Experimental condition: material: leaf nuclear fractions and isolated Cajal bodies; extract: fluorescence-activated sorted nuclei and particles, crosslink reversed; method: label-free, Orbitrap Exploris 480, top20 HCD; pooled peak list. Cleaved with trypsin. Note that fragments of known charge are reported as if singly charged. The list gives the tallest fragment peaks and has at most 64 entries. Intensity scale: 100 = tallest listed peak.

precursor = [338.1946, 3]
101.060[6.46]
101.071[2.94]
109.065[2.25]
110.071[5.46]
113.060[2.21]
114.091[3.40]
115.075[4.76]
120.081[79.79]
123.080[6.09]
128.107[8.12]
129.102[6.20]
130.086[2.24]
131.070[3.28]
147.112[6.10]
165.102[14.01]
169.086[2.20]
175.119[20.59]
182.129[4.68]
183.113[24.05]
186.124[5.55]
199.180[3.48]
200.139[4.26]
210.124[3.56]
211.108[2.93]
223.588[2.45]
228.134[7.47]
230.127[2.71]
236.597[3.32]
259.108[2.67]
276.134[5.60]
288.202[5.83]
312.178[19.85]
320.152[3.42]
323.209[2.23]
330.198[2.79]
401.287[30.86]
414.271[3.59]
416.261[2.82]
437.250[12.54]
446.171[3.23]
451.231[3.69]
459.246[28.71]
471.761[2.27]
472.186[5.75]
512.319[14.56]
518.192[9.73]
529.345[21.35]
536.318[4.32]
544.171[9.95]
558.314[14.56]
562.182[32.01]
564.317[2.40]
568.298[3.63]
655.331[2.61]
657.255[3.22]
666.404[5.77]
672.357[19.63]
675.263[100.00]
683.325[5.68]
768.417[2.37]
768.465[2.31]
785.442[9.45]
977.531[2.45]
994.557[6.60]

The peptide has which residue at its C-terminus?
The residue is arginine (R).

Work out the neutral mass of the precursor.
The expression (m/z − 1.00728) × 3 evaluates to 1011.562 Da.

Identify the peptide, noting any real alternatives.
QVLNVFHR
Chance of being right: 99%
Alternatives: n/a

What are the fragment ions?
a(1) 101.071
imm(H) 110.071
imm(F) 120.081
y(1) 175.119
a(2) 200.139
b(2)-H2O 210.124
b(2)-NH3 211.108
b(2) 228.134
y(3)++ 230.127
y(2) 312.178
b(3)-H2O 323.209
b(4)-H2O 437.250
y(3) 459.246
b(5)-H2O 536.318
y(4) 558.314
y(5)-NH3 655.331
y(5) 672.357
y(6)-NH3 768.417
y(6) 785.442